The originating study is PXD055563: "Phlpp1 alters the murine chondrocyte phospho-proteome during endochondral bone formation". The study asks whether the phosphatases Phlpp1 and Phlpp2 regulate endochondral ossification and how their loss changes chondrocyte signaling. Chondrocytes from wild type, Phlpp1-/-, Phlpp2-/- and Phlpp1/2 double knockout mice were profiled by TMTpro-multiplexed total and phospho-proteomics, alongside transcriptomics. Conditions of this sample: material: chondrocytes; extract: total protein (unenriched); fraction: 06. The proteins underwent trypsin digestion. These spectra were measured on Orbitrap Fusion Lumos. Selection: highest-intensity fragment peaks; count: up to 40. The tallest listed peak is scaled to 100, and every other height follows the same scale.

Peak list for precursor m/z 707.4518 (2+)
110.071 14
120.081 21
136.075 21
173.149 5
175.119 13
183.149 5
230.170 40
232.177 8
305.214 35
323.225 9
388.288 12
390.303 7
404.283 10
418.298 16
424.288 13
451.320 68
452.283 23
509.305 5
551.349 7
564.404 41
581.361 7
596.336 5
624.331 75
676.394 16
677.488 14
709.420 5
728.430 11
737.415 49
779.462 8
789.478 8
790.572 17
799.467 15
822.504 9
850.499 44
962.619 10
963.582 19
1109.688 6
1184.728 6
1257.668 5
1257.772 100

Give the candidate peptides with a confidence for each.
[TMTpro]-FGDLILK[TMTpro] (confidence 95%)

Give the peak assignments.
immonium F 120.081
whole tag 305.214
a1 424.288
y1 451.320
b1 452.283
b2 509.305
y2 564.404
a3 596.336
b3 624.331
y3 677.488
a4 709.420
b4 737.415
y4 790.572
a5 822.504
b5 850.499
y6 962.619
b6 963.582

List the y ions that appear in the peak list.
y1, y2, y3, y4 and y6.

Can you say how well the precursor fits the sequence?
Error +0.2 ppm vs. calculated m/z 707.4517.

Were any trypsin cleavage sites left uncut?
None present.

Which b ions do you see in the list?
b1, b2, b3, b4, b5 and b6.